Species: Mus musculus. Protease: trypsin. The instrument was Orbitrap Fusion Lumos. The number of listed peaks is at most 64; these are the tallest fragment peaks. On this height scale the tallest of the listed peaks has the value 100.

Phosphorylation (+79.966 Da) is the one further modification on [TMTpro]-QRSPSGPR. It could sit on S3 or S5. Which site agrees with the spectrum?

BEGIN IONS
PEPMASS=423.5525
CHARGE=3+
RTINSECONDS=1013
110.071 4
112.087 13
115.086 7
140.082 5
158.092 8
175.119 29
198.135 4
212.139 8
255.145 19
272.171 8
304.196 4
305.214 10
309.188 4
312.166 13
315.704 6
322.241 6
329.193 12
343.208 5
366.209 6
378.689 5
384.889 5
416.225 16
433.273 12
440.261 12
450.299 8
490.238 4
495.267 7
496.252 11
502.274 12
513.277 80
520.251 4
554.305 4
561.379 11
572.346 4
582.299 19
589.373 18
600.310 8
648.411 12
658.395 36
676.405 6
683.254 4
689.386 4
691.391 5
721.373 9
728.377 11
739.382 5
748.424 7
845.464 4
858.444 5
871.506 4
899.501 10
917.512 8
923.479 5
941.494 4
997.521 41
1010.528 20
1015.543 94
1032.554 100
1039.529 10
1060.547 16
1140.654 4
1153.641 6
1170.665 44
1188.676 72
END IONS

The site that agrees with b3++ at 378.689, y4+ at 416.225 and y5+ at 513.277 is S3 and not S5. The site turns out to be S3: [TMTpro]-QRS[Phospho]PSGPR.

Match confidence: 99%
Ions assigned: {"513.28": "y5+", "658.40": "b3-H3PO4+", "175.12": "y1+", "582.30": "y6-H3PO4+", "255.15": "y2-NH3+", "589.37": "b2+", "416.23": "y4+", "112.09": "imm R-NH3", "312.17": "y3-NH3+", "433.27": "b1+", "329.19": "y3+", "561.38": "a2+", "496.25": "y5-NH3+", "728.38": "a3+", "899.50": "b6-H3PO4+", "305.21": "cleaved tag", "272.17": "y2+", "158.09": "y1-NH3+", "495.27": "y5-H2O+", "378.69": "b3++", "490.24": "b6-H2O++", "572.35": "b2-NH3+"}